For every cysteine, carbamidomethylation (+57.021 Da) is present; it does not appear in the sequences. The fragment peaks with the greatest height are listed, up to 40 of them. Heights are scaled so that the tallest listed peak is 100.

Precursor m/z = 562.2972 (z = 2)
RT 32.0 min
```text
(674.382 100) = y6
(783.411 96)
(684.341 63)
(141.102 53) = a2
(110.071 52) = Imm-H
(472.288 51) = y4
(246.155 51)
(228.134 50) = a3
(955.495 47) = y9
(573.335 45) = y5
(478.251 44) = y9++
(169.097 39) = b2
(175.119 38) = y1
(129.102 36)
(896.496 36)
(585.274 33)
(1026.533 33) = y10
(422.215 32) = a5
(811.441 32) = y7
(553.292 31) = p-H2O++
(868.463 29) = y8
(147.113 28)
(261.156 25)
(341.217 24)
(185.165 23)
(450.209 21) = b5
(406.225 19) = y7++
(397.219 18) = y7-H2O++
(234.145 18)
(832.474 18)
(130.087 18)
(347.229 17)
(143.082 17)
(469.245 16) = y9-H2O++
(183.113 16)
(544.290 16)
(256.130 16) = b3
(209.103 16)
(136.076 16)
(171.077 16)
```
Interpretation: PASGHTTPLSR
ID confidence: very strong
Elemental formula: C47H78N16O16
Theoretical neutral mass: 1122.5782 Da
Mass error: +1.5 ppm
Cleavages seen: 8 of 10
Precursor neutral mass: 1122.580 Da

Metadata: The sample was taken from Homo sapiens. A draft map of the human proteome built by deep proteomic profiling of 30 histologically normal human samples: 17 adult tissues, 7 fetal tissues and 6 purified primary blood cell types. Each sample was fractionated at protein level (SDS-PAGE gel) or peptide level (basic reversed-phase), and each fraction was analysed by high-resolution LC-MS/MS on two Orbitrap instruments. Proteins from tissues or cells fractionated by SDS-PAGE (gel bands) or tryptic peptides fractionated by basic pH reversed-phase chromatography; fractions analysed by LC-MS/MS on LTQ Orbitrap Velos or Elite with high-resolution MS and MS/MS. Recorded for this sample: clinical group: histologically normal; time: adult; material: gallbladder; extract: basic reversed-phase peptide fractionation; method: basic reversed-phase fractionation, LTQ Orbitrap Elite; fraction: 24. The technique used to fragment the peptides was HCD.